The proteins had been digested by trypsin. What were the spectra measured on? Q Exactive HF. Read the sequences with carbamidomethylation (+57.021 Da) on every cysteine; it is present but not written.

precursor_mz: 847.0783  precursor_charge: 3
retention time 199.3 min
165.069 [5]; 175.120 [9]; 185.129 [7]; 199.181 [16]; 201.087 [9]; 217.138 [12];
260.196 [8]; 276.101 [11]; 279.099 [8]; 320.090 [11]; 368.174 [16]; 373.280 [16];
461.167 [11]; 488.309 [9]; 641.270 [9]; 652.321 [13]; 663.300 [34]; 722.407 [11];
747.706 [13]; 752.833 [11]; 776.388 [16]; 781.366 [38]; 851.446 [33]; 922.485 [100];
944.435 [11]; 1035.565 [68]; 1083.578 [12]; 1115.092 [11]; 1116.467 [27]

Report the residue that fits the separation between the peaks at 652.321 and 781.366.
It works out to 129.045, which fits glutamate (E) (residue mass 129.043).

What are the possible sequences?
MVHNGIEYGDM(ox)QLIAEAYDLLK
Posterior probability: 0.95
Competing matches: MVHNGIEYGDM(ox)QLIAEAYDILK 0.05
Leucine and isoleucine cannot be told apart here.

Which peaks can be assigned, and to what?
{"y8": 922.485, "y9": 1035.565, "b7": 781.366, "y7": 851.446, "b10": 1116.467, "y3": 373.280, "b3": 368.174, "b6": 652.321, "GDM(ox) internal": 320.090, "M(ox)Q internal": 276.101, "y6": 722.407, "b8": 944.435, "b13(2+)": 752.833, "AE internal": 201.087, "y4": 488.309, "YD internal": 279.099, "y2": 260.196, "IA internal": 185.129}

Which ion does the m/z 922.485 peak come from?
For m/z 922.485, the assignment is y8: the last 8 residues (AEAYDLLK), charge 1+.

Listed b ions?
b3, b6, b7, b8, b10 and b13.

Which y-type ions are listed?
y2, y3, y4, y6, y7, y8 and y9.